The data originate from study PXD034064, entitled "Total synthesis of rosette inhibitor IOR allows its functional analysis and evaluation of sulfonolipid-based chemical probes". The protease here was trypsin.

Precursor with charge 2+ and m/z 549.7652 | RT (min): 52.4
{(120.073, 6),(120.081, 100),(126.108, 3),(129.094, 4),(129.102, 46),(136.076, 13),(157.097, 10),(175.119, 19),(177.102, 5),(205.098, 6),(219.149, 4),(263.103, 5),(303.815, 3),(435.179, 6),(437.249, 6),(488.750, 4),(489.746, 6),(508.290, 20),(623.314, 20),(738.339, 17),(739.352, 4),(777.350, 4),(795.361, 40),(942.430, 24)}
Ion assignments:
mz,ion
175.119,y(1)+ +R
437.249,y(3)+ +YV
508.290,y(4)+ +A
623.314,y(5)+ +D
738.339,y(6)+ +D
795.361,y(7)+ +G
942.430,y(8)+ +F
157.097,b(2)+ +GV
777.350,y(7)-H2O+
129.102,a(2)+
177.102,internal FG-CO
205.098,internal FG
120.081,immonium F
136.076,immonium Y
Candidate: GVFGDDAYVR - very strong
PTMs: none; Chemical formula: C49H71N13O16; Matched intensity: 88%; Cleavages seen: 7 of 9; Protein: Uncharacterized protein (PTSG_11807, F2TZE6); Residues: 572-581; Species: Salpingoeca rosetta; Residues the ladder does not order: G1-V2, Y8-V9